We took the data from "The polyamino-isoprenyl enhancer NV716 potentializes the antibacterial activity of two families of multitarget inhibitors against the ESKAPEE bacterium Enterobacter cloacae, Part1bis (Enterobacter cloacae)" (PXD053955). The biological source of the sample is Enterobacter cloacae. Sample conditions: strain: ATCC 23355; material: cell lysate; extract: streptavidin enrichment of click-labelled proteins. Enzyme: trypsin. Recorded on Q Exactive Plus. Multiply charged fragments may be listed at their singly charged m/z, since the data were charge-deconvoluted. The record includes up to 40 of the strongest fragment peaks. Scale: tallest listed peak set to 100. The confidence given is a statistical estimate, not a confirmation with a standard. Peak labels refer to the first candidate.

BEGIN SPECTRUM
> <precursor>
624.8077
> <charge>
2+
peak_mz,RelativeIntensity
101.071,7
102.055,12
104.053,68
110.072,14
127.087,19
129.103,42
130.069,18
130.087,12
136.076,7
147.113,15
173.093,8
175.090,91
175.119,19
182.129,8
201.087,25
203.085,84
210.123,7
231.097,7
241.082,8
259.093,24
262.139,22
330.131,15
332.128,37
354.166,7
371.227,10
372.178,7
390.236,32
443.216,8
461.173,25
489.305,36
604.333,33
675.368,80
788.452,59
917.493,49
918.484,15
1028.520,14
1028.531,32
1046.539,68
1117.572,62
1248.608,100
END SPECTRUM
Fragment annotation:
147.113 y1
262.139 y2
390.236 y3
489.305 y4
604.333 y5
675.368 y6
788.452 y7
917.493 y8
1046.539 y9
1117.572 y10
203.085 b2
332.128 b3
461.173 b4
129.103 y1-H2O
130.087 y1-NH3
1028.531 y9-H2O
175.090 a2
1248.608 p
173.093 internal AE-CO
201.087 internal AE
231.097 internal EE-CO
241.082 internal EE-H2O
259.093 internal EE
330.131 internal AEE
354.166 internal EEL-H2O
372.178 internal EEL
443.216 internal AEEL
102.055 imm E
104.053 imm M
Top hit: MAEELADVKDK
Posterior probability: 99%
Also possible: n/a
Modified residues: none | Calculated mass: 1247.6068 Da | Mass error: -4.7 ppm | Intensity explained: 89% | Measured neutral mass: 1247.601 Da | Order not fixed by the main ion series: none